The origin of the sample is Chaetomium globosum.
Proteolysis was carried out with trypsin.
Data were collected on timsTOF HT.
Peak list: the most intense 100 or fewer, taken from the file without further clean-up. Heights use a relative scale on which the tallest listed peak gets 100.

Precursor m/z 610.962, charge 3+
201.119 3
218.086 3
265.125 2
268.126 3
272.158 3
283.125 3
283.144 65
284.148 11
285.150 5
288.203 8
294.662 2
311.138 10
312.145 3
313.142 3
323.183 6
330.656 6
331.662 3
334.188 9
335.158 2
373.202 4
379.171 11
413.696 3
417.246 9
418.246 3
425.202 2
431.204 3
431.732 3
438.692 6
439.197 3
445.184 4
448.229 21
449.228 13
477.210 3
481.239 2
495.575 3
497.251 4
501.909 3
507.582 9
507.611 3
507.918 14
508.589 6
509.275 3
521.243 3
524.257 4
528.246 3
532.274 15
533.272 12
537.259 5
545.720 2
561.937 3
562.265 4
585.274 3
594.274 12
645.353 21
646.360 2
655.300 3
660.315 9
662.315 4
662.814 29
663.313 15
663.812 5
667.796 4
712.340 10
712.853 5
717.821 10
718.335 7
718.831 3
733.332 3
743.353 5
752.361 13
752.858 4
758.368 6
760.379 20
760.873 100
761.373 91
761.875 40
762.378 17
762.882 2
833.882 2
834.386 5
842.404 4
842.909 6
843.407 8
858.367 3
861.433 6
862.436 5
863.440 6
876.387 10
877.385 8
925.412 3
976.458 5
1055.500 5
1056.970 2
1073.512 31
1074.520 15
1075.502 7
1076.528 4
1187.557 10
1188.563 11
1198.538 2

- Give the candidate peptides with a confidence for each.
  1. FYPVHNPDTDLDELR - high, 99%

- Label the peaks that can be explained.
  * 760.873 = y13^2+
* 761.373 = y13^2+ 13C
* 283.144 = a2
* 761.875 = y13^2+ 13C2
* 1073.512 = y9
* 662.814 = y11^2+
* 448.229 = internal-PVHN
* 645.353 = y5
* 760.379 = y6
* 762.378 = y13^2+ 13C3
* 532.274 = y4
* 663.313 = y11^2+ 13C
* 1074.520 = y9 13C
* 507.918 = y13^3+ 13C
* 752.361 = y13-NH3^2+
* 594.274 = y10^2+
* 284.148 = a2 13C
* 1188.563 = y10 13C
* 712.340 = y12^2+
* 1187.557 = y10
* 311.138 = b2
* 660.315 = internal-PVHNPD
* 334.188 = internal-PVH
* 507.582 = y13^3+
* 417.246 = y3
* 843.407 = y14^2+ 13C2
* 288.203 = y2
* 758.368 = b6
* 842.909 = y14^2+ 13C
* 861.433 = y7
* 323.183 = y5^2+
* 537.259 = y9^2+
* 743.353 = y6-NH3
* 285.150 = a2 13C2
* 862.436 = y7 13C
* 663.812 = y11^2+ 13C2
* 976.458 = y8
* 1055.500 = y9-H2O
* 842.404 = y14^2+
* 497.251 = internal-YPVH
* 752.858 = y13-NH3^2+ 13C
* 418.246 = y3 13C
* 561.937 = y14^3+
* 585.274 = y10-H2O^2+
* 477.210 = b8-NH3^2+
* 833.882 = y14-NH3^2+
* 646.360 = y5 13C